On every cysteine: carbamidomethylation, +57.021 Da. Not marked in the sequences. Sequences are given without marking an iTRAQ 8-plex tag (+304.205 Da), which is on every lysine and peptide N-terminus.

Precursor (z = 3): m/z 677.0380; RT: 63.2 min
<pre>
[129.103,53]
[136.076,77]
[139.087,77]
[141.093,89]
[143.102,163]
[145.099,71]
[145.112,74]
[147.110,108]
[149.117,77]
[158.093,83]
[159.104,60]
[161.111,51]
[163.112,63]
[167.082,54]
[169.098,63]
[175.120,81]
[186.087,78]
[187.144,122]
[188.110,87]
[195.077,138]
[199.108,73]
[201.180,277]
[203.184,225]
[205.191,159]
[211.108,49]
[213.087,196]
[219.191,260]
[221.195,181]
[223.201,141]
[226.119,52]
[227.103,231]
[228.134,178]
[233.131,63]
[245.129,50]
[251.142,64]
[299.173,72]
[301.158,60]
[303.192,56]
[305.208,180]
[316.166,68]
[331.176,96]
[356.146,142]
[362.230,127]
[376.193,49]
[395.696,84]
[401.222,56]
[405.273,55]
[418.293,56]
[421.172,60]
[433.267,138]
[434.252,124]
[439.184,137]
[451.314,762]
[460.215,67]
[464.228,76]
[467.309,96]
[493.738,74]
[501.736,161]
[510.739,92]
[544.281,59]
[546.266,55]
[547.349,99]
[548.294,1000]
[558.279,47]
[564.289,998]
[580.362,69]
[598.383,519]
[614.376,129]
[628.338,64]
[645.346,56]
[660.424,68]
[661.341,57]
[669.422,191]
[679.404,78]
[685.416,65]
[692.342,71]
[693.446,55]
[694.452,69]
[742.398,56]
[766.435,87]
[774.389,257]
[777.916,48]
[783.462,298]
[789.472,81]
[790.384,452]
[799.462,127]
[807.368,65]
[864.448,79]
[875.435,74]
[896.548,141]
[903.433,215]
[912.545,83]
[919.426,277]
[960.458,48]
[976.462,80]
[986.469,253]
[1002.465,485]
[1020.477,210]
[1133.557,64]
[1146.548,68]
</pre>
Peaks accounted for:
y1 451.314
y2 598.383
y3 669.422
y4 783.462
y5 896.548
b1 362.230
b2 433.267
b3 548.294
b4 661.341
b5 790.384
b6 919.426
b7 1020.477
b8 1133.557
y4-NH3 766.435
b7-H2O 1002.465
a2 405.273
Leading candidate: GADP[Oxidation]EETILNAFK (likely)
Precursor neutral mass: 2028.092 Da

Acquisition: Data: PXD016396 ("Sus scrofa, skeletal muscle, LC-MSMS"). Sample from Sus scrofa domesticus. Recorded for this sample: run type: fraction series; strain: Duroc x Landrace x Large White crossbred; material: longissimus dorsi skeletal muscle; multiplexed diets: control (1.31% lysine), lysine deficiency (0.83% lysine), lysine rescue, pooled reference; fraction: 10. The enzyme used for digestion was trypsin. How were the spectra acquired? On Orbitrap Fusion, using HCD.